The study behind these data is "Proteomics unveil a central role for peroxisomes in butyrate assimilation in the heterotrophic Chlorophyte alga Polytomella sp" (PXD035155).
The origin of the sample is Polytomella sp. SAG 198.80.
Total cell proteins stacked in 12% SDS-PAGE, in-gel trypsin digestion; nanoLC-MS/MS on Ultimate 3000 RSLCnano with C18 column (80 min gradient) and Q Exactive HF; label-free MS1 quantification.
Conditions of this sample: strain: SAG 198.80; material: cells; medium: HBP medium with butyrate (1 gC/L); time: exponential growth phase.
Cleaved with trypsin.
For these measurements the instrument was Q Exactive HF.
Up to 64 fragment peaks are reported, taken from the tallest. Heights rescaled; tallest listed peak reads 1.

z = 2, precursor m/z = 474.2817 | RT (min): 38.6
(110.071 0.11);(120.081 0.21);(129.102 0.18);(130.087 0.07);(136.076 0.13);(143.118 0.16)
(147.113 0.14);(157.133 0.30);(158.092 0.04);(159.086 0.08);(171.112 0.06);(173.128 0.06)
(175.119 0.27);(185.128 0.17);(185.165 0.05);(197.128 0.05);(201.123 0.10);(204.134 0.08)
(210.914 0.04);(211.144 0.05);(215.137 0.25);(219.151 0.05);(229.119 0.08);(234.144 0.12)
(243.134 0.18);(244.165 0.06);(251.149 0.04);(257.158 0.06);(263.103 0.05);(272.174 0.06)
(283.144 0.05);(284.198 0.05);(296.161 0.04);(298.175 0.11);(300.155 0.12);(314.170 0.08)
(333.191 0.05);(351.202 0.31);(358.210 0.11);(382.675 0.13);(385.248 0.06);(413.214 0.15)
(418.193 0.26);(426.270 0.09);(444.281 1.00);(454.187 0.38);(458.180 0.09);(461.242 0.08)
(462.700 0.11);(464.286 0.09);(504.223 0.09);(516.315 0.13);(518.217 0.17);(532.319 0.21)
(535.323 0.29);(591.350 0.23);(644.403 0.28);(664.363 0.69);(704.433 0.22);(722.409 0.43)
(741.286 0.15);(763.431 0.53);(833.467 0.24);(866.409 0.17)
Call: ALVEALFGK
Confidence: 0.99
Monoisotopic mass: 946.5488 Da
Explained intensity: 33%
Protein match: TOG domain-containing protein (PPAR00522_LOCUS6187, A0A7S0UYS5)
Protein positions: 117-125
Observed mass: 946.549 Da
Peak identities: Imm-F at 120.081, y1-H2O at 129.102, y1-NH3 at 130.087, y1 at 147.113, a2 at 157.133, b2 at 185.128, y2 at 204.134, b3 at 284.198, internal EAL-H2O at 296.161, internal VEA at 300.155, internal EAL at 314.170, y3-H2O at 333.191, y3 at 351.202, internal EALF at 461.242, y4 at 464.286, y5 at 535.323, y6 at 664.363, y7 at 763.431